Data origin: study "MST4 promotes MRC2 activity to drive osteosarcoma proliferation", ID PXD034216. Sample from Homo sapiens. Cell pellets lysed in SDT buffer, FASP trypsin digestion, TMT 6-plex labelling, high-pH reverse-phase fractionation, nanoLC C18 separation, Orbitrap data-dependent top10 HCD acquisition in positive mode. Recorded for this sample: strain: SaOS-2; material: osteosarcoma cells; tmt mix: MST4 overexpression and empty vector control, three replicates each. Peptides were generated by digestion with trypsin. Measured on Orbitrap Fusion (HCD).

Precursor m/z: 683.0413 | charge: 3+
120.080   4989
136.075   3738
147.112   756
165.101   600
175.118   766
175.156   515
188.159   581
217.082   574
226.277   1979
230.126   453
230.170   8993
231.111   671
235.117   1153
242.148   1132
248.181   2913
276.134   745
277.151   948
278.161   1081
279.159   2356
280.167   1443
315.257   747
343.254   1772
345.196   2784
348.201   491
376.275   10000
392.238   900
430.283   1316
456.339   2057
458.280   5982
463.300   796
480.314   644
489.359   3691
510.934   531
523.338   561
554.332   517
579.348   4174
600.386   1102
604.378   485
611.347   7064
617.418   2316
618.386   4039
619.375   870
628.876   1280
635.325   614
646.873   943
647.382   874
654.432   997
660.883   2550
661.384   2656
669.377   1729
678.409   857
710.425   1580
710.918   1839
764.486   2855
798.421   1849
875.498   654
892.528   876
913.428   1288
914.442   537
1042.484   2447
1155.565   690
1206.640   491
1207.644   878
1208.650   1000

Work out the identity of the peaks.
immonium F 120.080, cleaved tag 230.170, b(1) 345.196, y(1) 376.275, a(2) 430.283, b(2) 458.280, y(2) 489.359, y(3)-NH3 600.386, y(3) 617.418, b(4) 669.377, y(4) 764.486, b(5) 798.421, b(7) 1042.484, b(8) 1155.565

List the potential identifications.
(tmt)-DIPNEN(deam)ELQFQIK(tmt), 95%

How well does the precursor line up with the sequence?
Calculation gives m/z 683.0419, hence an error of -0.9 ppm.

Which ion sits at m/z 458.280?
Ion b(2) is the peak at m/z 458.280: the first 2 residues (DI), charge 1+.

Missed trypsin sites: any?
Zero missed sites.